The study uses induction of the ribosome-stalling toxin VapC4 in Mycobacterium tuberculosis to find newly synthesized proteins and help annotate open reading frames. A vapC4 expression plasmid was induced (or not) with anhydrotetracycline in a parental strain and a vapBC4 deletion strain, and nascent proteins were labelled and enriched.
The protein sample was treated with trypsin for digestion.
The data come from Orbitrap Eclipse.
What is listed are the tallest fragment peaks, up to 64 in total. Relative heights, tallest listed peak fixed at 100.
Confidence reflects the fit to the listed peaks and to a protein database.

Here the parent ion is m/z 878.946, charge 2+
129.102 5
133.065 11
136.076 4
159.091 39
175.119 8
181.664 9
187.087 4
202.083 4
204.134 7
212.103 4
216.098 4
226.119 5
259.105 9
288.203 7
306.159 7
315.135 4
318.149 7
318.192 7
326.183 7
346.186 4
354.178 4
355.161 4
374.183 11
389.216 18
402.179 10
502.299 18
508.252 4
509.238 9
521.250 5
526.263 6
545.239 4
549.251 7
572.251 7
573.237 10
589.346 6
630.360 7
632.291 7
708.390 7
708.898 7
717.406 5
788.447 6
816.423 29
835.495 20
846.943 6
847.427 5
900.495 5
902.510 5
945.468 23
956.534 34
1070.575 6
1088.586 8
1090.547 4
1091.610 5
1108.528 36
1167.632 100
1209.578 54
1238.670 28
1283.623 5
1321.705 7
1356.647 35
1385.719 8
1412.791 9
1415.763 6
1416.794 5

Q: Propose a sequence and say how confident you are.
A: SNGLM[Oxidation]APNPAAQMAVLR (secure)

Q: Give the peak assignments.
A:
175.119	y1+
202.083	b2+
259.105	b3+
288.203	y2+
318.149	int(GLM[Oxidation])
354.178	b4-H2O+
355.161	b4-NH3+
526.263	b6-CH4SO+
572.251	b6-H2O+
573.237	b6-NH3+
589.346	y5+
717.406	y6+
788.447	y7+
846.943	precursor-CH4SO++
956.534	y9+
1070.575	y10+
1167.632	y11+
1238.670	y12+
1321.705	y13-CH4SO+
1385.719	y13+
Probable second peptide in the scan: SGAWFTYEGEQLGQGK (2+, m/z 879.41): y2+ 204.134, b3+ 216.098, y4+ 389.216, b4+ 402.179, y5+ 502.299, y6+ 630.360, y8+ 816.423, y9+ 945.468, y10+ 1108.528, y11+ 1209.578, y12+ 1356.647